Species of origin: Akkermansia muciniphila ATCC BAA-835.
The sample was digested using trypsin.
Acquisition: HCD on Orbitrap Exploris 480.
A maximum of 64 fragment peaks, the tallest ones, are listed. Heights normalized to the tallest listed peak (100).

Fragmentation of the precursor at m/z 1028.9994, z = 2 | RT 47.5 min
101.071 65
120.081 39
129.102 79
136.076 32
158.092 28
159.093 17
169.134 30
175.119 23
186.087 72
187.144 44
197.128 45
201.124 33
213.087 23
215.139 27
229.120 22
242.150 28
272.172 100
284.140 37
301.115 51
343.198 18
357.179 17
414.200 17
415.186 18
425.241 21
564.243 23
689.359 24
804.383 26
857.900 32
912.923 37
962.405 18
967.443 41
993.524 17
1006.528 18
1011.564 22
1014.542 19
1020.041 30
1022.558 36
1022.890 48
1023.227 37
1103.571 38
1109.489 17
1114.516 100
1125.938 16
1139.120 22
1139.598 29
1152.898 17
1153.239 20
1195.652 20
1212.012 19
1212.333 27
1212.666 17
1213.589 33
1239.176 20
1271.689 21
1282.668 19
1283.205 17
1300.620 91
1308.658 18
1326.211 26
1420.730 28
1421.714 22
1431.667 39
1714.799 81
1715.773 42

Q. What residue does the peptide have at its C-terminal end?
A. Arginine, R.

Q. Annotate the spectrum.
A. Q immonium = 101.071 | F immonium = 120.081 | Y immonium = 136.076 | y1-NH3 = 158.092 | W immonium = 159.093 | y1 = 175.119 | a2 = 187.144 | b2-H2O = 197.128 | b2 = 215.139 | b3 = 343.198 | y7 = 689.359 | y8 = 804.383 | y15++ = 857.900 | y16-H2O++ = 912.923 | y9 = 967.443 | y10 = 1114.516 | y11 = 1213.589 | y12 = 1300.620 | y13 = 1431.667 | y15 = 1714.799

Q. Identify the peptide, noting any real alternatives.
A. TLQPWMSVFYDETGAVGR [very strong]

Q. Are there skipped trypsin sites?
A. Missed sites: 0.

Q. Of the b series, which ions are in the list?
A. b2 and b3.